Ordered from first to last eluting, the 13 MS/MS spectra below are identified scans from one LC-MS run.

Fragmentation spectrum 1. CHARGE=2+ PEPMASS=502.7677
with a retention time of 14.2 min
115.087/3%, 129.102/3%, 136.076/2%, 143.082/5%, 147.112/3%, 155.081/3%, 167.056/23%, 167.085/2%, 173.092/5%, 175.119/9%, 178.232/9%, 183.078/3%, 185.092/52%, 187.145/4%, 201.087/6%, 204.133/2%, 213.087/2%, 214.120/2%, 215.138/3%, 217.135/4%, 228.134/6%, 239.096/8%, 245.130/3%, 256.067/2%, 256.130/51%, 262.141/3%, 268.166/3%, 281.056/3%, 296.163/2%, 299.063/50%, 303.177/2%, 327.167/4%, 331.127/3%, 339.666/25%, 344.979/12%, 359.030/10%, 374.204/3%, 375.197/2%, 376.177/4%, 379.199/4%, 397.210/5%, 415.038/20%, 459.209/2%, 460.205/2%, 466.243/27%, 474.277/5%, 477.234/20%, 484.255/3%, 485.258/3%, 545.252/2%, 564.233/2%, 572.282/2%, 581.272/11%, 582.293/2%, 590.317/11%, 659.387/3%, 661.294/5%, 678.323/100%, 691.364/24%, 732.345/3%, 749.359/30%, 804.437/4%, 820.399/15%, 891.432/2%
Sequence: EAITITNDK (fairly confident)
Mods: none
Monoisotopic mass: 1003.5186 Da
Error: +2.2 ppm
Stretches of unproven order: E1-A2
Fragment assignments:
691.364,y6
477.234,y4
590.317,y5
201.087,b2
397.210,b4-18
173.092,a2
376.177,y3
804.437,y7
129.102,y1-18
183.078,b2-18
147.112,y1
262.141,y2
460.205,y4-17
296.163,b3-18

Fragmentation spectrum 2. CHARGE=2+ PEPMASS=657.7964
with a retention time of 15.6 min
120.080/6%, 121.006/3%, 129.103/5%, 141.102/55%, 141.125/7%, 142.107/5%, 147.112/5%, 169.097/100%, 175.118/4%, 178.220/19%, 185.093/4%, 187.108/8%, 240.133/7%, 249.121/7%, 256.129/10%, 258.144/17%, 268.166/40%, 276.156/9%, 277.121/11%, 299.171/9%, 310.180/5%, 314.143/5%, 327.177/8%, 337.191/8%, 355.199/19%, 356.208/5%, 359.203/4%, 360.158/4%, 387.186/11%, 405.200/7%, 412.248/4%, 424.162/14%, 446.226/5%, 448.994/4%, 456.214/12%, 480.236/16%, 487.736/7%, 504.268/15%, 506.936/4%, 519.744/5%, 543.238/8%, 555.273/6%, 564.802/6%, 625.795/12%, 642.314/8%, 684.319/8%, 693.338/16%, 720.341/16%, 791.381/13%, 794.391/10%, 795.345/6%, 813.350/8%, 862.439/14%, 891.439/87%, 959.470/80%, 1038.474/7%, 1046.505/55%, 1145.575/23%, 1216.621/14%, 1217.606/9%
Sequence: FEM(+15.99)PTGGTATMR (fairly confident)
Mods: oxidation on M3
Monoisotopic mass: 1313.5744 Da
Error: +2.9 ppm
Stretches of unproven order: F1-E2, G6-M11
Fragment assignments:
891.439,y9
693.338,y7
424.162,b3
277.121,b2
794.391,y8
1038.474,y10
249.121,a2
120.080,imm F
519.744,y10(2+)
446.226,y9(2+)
175.118,y1
360.158,b3-64

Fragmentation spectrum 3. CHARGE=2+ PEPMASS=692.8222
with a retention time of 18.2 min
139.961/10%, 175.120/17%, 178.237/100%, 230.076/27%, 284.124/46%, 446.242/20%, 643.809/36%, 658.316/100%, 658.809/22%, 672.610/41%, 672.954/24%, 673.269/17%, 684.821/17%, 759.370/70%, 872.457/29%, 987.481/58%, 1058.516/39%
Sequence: DNPADLTPDEAAR (confident)
Mods: none
Monoisotopic mass: 1383.6266 Da
Error: +2.3 ppm
From protein: Uncharacterized protein (I4F81_002100, A0ACC3BP46)
Stretches of unproven order: D1-N2, P8-D9, E10-A12
Fragment assignments:
658.316,y6
759.370,y7
987.481,y9
284.124,internal-PAD
1058.516,y10
872.457,y8
230.076,b2
446.242,y4
175.120,y1

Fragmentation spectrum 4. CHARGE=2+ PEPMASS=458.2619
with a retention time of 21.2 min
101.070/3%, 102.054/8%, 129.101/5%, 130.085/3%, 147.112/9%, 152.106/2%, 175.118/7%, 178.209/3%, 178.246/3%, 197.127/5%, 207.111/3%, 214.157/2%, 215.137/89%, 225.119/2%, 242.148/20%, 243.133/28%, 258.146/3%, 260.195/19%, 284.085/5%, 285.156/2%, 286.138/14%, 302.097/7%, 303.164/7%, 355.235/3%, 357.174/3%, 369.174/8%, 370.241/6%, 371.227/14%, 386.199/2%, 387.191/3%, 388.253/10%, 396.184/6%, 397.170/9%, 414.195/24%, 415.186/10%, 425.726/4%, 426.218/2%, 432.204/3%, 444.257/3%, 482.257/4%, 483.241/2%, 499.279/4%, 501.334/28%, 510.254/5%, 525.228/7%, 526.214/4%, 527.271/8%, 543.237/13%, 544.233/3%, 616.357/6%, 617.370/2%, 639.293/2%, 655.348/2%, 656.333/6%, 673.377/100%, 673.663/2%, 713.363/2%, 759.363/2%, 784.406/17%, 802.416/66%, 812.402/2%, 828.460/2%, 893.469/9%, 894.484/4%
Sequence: LEGDLQIK (confident)
Mods: none
Monoisotopic mass: 914.5073 Da
Error: +2.1 ppm
Stretches of unproven order: none
Fragment assignments:
673.377,y6
215.137,a2
802.416,y7
243.133,b2
501.334,y4
414.195,internal-GDLQ
242.148,internal-LQ
260.195,y2
784.406,y7-18
286.138,internal-GDL
371.227,y3-17
388.253,y3
415.186,b4
147.112,y1
397.170,b4-18
102.054,imm E
302.097,internal-EGD
656.333,b6
370.241,y3-18
616.357,y5
129.101,y1-18
510.254,b5-18
284.085,internal-EGD-18
130.085,y1-17
101.070,imm Q
357.174,internal-DLQ
639.293,b6-17
225.119,b2-18

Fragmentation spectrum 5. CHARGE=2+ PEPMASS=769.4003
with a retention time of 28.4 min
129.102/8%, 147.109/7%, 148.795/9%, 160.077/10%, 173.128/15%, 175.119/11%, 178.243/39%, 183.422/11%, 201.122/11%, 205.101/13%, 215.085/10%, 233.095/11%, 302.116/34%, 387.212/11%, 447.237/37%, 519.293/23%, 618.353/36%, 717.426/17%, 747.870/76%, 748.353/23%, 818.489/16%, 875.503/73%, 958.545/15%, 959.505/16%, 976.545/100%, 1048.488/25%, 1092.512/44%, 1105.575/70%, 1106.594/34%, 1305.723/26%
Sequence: MTSLETGTVVSGTVR (confident)
Mods: none
Monoisotopic mass: 1536.7818 Da
Error: +2.8 ppm
Stretches of unproven order: M1-T2, S3-L4, G7-T8, S11-V14
Fragment assignments:
976.545,y10
875.503,y9
1105.575,y11
618.353,y6
302.116,b3-18
1305.723,y13
519.293,y5
717.426,y7
959.505,y10-17
173.128,internal-SL-28
958.545,y10-18
205.101,a2
201.122,internal-SL
233.095,b2
175.119,y1
215.085,b2-18

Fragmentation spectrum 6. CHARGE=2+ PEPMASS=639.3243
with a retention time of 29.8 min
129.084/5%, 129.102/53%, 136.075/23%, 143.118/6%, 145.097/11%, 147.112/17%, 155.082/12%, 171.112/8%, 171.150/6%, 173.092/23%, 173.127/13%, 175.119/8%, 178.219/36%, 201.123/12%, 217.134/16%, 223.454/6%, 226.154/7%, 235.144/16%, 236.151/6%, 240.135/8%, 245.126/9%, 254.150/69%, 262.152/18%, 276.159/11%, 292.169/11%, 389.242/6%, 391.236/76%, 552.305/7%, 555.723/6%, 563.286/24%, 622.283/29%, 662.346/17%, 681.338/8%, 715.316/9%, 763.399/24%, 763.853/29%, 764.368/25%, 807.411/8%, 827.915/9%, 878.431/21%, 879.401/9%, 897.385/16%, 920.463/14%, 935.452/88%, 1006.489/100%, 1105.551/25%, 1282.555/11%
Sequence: ATVAGDTVGDPFK (confident)
Mods: none
Monoisotopic mass: 1276.6299 Da
Error: +3.2 ppm
Stretches of unproven order: A1-T2, G9-D10, P11-F12
Fragment assignments:
1006.489,y10
935.452,y9
391.236,y3
254.150,b3-18
129.102,y1-18
1105.551,y11
563.286,y5
763.399,y7
173.092,b2
878.431,y8
147.112,y1
662.346,y6
173.127,internal-TV-28
155.082,b2-18
201.123,internal-TV
145.097,a2
171.112,internal-VA
143.118,internal-VA-28

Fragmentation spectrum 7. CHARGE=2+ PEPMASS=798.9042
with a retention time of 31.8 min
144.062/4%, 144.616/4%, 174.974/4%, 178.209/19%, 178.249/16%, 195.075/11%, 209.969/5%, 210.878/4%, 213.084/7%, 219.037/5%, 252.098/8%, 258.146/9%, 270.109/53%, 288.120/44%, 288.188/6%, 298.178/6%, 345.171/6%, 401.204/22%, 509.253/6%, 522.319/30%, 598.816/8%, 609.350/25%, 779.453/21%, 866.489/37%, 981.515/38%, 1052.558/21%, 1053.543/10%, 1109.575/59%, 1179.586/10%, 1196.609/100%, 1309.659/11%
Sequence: (+42.01)-TSGLSGADSGLSPHLR (confident)
Mods: acetylation on the N-terminus
Monoisotopic mass: 1595.7903 Da
Error: +2.2 ppm
From protein: Uncharacterized protein (I4F81_011536, A0ACC3CFV5)
Stretches of unproven order: T1-G3, G10-L11, P13-R16
Fragment assignments:
1196.609,y12
1109.575,y11
270.109,b3-18
288.120,b3
981.515,y9
866.489,y8
522.319,y4
609.350,y5
401.204,b4
779.453,y7
1052.558,y10
1179.586,y12-17
258.146,internal-SGL
598.816,y12(2+)
213.084,b2-18
298.178,internal-LSP

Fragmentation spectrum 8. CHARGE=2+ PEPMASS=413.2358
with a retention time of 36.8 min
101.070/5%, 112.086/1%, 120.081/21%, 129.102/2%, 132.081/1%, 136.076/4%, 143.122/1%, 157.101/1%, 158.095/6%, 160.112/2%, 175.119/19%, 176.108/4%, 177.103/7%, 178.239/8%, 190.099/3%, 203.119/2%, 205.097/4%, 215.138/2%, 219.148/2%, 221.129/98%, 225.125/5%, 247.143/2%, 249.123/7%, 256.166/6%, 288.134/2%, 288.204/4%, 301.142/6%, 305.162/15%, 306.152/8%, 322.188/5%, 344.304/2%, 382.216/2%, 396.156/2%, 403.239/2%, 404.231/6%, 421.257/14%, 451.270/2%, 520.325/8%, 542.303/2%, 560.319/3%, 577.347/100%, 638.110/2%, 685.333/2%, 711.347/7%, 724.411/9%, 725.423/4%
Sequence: TFGVVFR (confident)
Mods: none
Monoisotopic mass: 824.4545 Da
Error: +3.1 ppm
From protein: Uncharacterized protein (I4F81_005478, A0ACC3BZK3)
Stretches of unproven order: none
Fragment assignments:
577.347,y5
221.129,a2
120.081,imm F
175.119,y1
305.162,y2-17
421.257,y3
724.411,y6
520.325,y4
249.123,b2
177.103,internal-FG-28
256.166,internal-GVV
158.095,y1-17
404.231,prec-18(2+)
322.188,y2
205.097,internal-FG
560.319,y5-17
219.148,internal-VF-28
288.134,b3-18
247.143,internal-VF
112.086,imm R-17

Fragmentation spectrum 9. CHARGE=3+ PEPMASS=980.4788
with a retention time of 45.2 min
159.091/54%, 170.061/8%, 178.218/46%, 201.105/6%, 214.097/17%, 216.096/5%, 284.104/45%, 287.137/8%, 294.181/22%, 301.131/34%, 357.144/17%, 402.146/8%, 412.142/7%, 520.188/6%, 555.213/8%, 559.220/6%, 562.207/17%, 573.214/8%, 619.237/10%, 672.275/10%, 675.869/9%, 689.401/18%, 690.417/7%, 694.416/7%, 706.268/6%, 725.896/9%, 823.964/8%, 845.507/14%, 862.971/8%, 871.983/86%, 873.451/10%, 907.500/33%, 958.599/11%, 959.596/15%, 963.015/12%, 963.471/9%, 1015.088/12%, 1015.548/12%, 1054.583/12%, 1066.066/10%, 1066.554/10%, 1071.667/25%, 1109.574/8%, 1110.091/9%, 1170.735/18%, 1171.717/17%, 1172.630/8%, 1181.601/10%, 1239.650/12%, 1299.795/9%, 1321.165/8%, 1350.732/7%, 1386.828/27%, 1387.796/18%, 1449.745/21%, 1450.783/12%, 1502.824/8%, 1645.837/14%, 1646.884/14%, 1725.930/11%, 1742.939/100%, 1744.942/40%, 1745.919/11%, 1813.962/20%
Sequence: WNYDGSSTSQAPGSDSEVILRPQAVFK (fairly confident)
Mods: none
Monoisotopic mass: 2938.4097 Da
Error: +1.7 ppm
From protein: Uncharacterized protein (I4F81_006759, A0ACC3C255)
Stretches of unproven order: W1-N2, Y3-Q10, P12-D15, P22-V25, F26-K27
Fragment assignments:
1742.939,y16
871.983,y16(2+)
159.091,imm W
284.104,b2-17
301.131,b2
907.500,y17(2+)
1386.828,y12
1071.667,y9
294.181,y2
1813.962,y17
1170.735,y10
689.401,y6
357.144,internal-PGSD
562.207,b4-17
845.507,y7
963.015,y18-17(2+)
958.599,y8
1725.930,y16-17
1299.795,y11
287.137,internal-SQA
573.214,internal-PGSDSE
862.971,y16-18(2+)

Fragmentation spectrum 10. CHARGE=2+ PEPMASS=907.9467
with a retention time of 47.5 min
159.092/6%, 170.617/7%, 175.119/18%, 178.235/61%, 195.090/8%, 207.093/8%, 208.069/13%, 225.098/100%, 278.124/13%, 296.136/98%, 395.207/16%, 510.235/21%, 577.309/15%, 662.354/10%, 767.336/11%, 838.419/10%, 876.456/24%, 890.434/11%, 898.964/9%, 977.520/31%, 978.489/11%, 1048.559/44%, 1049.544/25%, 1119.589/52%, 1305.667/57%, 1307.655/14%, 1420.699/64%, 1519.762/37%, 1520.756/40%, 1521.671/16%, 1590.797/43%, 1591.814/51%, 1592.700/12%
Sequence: SHAVDWAATAVEMGTLR (confident)
Mods: none
Monoisotopic mass: 1813.8781 Da
Error: +0.4 ppm
From protein: Uncharacterized protein (I4F81_009620, A0ACC3CBF9)
Stretches of unproven order: S1-H2, A10-E12, M13-L16
Fragment assignments:
225.098,b2
296.136,b3
1420.699,y13
1305.667,y12
1119.589,y11
1591.814,y15 isotope
1048.559,y10
1590.797,y15
1520.756,y14 isotope
1519.762,y14
977.520,y9
876.456,y8
510.235,b5
175.119,y1
395.207,b4
577.309,y5
278.124,b3-18
767.336,b7
159.092,imm W

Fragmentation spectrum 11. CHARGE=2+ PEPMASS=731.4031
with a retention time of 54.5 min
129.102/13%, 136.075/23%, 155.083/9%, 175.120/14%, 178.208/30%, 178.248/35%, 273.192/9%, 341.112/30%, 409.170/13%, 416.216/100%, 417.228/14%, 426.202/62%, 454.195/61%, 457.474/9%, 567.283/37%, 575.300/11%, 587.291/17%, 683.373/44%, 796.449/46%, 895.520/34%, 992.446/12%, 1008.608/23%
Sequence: (-17.03)-QDNILVIGPIPGDK (fairly confident)
Mods: cyclisation to pyroglutamate on the N-terminus
Monoisotopic mass: 1460.7875 Da
Error: +2.8 ppm
From protein: Cytochrome f (petA, M9PQX6)
Stretches of unproven order: Q1-N3, G8-I10, P11-K14
Fragment assignments:
416.216,y4
426.202,a4
454.195,b4
796.449,y8
683.373,y7
567.283,b5
895.520,y9
341.112,b3
1008.608,y10
129.102,y1-18
155.083,internal-GP

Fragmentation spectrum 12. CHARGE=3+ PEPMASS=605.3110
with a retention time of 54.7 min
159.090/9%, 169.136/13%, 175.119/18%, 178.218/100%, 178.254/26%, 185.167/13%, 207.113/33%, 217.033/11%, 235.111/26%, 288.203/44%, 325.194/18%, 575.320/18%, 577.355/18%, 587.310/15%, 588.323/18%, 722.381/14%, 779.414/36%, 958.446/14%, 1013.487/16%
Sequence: AYLPVQESFGFTADLR (fairly confident)
Mods: none
Monoisotopic mass: 1812.9046 Da
Error: +3.6 ppm
Stretches of unproven order: A1-Y2, L3-E7, S8-F9, T12-D14
Fragment assignments:
288.203,y2
779.414,y7
207.113,a2
235.111,b2
575.320,y5
175.119,y1
1013.487,y9
722.381,y6

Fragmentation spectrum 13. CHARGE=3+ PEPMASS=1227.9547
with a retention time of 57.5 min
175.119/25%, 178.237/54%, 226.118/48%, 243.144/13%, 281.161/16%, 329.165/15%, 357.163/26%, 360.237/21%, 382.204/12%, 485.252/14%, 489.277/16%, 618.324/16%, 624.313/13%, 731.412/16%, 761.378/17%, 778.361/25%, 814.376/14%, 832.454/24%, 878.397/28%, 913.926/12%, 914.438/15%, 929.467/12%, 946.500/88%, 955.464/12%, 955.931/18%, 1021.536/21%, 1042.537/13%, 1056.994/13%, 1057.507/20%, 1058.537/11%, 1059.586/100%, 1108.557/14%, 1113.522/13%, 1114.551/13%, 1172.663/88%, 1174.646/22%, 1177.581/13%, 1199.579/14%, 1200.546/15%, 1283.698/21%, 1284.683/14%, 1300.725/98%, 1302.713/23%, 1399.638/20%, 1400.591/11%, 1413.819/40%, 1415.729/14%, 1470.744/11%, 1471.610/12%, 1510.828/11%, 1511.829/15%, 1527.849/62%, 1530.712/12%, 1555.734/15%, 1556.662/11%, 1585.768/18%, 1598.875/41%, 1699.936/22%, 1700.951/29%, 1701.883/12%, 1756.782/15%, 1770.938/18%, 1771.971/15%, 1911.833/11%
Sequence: GVPGAMPGIHFLSGGMSDAEATANLQLLNTLEEGKR (fairly confident)
Mods: none
Monoisotopic mass: 3680.8291 Da
Error: +3.6 ppm
From protein: Uncharacterized protein (I4F81_005438, A0ACC3BYT9)
Stretches of unproven order: G1-A5, M6-A21, G34-K35
Fragment assignments:
1059.586,y9
1300.725,y11
946.500,y8
1172.663,y10
1527.849,y13
226.118,internal-PGA
1598.875,y14
1413.819,y12
1700.951,y15 isotope
357.163,internal-PGAM
175.119,y1
832.454,y7
1699.936,y15
1283.698,y11-17
360.237,y3
618.324,y5
489.277,y4
731.412,y6
1511.829,y13-17 isotope
485.252,internal-HFLS
1042.537,y9-17
929.467,y8-17
382.204,b5
1510.828,y13-17

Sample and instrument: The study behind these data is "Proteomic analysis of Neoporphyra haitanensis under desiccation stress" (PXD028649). This one is from Pyropia haitanensis. Sample conditions: material: thalli; treatment: desiccation to 5% relative water content. Enzymatic digestion was performed using trypsin. The measurements used Orbitrap Fusion Lumos as the mass spectrometer and HCD for fragmentation.